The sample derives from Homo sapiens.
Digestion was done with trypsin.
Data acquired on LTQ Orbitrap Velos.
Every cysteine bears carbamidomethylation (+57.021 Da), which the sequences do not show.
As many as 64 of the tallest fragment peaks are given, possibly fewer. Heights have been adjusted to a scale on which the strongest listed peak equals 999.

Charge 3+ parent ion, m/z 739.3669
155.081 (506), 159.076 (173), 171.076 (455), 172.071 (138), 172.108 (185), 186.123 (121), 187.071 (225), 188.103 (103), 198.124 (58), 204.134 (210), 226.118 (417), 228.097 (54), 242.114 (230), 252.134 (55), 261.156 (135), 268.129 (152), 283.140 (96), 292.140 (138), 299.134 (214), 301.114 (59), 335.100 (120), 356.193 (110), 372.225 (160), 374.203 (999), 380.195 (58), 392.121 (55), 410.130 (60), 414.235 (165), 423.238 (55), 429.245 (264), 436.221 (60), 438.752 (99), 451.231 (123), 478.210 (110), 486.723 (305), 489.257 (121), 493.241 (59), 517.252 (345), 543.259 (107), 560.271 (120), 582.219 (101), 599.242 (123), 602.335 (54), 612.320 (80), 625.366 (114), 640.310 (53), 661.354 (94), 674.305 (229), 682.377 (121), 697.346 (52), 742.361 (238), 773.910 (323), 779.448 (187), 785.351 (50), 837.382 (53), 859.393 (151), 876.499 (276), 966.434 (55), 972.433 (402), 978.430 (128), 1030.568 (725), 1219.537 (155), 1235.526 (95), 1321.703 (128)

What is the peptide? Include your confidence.
1. GENGSPGAPGAPGHPGPPGPVGPAGK 99%

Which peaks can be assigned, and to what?
159.08	a2
186.12	y2-H2O
187.07	b2
204.13	y2
226.12	int. PGA
242.11	int. GSP
252.13	int. PGP
283.14	int. GAPG
292.14	int. PGH
299.13	int. GSPG
301.11	b3
372.23	y4
380.20	int. PGAPG
429.25	y5
438.75	y10++
451.23	int. PGAPGA
517.25	int. PGAPGH
582.22	b7-NH3
599.24	b7
625.37	y7
661.35	y15++
773.91	y18++
779.45	y9
876.50	y10
1030.57	y12
1321.70	y15

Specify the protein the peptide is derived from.
Collagen alpha-1(III) chain (COL3A1, P02461), residues 1035 to 1060.